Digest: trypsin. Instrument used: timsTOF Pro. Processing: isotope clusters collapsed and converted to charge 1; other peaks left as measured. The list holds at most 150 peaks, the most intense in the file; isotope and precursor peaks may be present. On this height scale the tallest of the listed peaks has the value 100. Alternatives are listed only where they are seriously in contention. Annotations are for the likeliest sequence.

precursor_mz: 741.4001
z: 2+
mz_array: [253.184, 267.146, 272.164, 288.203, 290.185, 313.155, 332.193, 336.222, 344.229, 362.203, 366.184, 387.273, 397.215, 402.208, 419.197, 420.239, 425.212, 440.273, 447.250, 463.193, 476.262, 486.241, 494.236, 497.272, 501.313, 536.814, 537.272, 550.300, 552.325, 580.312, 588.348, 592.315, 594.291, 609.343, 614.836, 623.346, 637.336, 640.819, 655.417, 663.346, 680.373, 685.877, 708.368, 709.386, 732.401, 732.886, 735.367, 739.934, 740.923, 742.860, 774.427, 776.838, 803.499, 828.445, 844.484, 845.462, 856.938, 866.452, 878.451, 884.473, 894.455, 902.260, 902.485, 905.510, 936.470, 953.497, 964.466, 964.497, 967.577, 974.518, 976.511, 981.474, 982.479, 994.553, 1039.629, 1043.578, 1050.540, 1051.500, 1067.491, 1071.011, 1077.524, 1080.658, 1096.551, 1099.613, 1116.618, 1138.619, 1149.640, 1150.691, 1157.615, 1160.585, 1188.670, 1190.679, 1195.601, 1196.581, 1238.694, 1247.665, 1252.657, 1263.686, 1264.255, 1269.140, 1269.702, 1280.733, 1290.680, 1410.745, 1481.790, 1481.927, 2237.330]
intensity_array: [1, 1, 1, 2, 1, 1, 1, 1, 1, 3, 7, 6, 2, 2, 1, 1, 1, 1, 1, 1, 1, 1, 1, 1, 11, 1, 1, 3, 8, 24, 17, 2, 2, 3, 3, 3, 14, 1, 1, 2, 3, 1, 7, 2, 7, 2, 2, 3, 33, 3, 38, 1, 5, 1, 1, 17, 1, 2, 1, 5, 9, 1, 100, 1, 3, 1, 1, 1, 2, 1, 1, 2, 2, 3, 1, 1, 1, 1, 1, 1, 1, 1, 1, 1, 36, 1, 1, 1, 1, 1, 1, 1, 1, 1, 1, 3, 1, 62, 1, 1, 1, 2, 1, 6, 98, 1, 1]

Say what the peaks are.
288.203 y(2), 387.273 y(3), 501.313 y(4), 588.348 y(5), 774.427 y(6), 845.462 y(7), 902.485 y(8), 1116.618 y(9), 1263.686 y(10), 1410.745 y(11), 366.184 b(3), 580.312 b(4), 637.336 b(5), 708.368 b(6), 894.455 b(7), 981.474 b(8), 828.445 y(7)-NH3, 884.473 y(8)-H2O, 550.300 y(9)-NH3++, 623.346 y(10)-H2O++, 964.466 b(8)-NH3, 1077.524 b(9)-H2O, 609.343 a(5), 680.373 a(6), 866.452 a(7), 732.401 prec-H2O++, 732.886 prec-NH3++, 1481.790 prec, 982.479 b(8) M+1

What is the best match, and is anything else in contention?
AFFK[hydroxyisobutyryl]GAWSNVLR
Est. probability: 0.90

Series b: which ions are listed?
b3, b4, b5, b6, b7 and b8.

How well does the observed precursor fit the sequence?
Compared with the calculated m/z (741.3986), the error amounts to +2.0 ppm.

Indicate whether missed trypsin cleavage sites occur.
None were missed.

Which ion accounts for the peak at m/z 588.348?
m/z 588.348 represents y(5), namely the last 5 residues (SNVLR), charge 1+.